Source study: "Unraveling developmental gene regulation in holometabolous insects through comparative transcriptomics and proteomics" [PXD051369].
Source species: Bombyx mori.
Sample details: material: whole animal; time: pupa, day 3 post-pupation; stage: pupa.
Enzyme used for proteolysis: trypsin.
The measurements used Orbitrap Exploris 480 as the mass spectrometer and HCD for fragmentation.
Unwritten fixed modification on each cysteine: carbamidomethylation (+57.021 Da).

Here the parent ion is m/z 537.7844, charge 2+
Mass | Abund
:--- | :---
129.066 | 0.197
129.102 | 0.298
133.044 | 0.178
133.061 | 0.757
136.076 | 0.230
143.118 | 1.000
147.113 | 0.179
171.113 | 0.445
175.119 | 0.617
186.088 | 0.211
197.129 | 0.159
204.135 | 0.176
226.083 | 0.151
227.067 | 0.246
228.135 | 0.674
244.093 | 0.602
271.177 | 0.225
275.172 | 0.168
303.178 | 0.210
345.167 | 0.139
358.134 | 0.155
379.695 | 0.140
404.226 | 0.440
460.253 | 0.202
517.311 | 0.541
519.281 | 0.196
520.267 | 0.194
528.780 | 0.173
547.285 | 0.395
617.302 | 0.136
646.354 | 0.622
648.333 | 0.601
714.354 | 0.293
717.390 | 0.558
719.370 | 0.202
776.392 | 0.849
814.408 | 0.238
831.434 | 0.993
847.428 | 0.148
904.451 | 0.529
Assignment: GLGAGATSGGAAGK, 0.90
PTMs: none
Formula: C43H75N15O17
Mass error: +7.2 ppm
Intensity explained: 46%
Backbone bonds with an ion: 10 of 13
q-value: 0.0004
Observed mass: 1073.554 Da
Ion assignments:
147.113,y1
204.135,y2
275.172,y3
460.253,y6
547.285,y7
648.333,y8
719.370,y9
776.392,y10
847.428,y11
904.451,y12
171.113,b2
228.135,b3
129.102,y1-H2O
379.695,y10-H2O++
143.118,a2
528.780,p-H2O++
129.066,internal GA
186.088,internal GAG
Likely interfering peptide: DQNAEITQR (2+), giving y1 175.119, b2 244.093, y2 303.178, b3 358.134, y3 404.226, y4 517.311, y5 646.354, y6 717.390, y7 831.434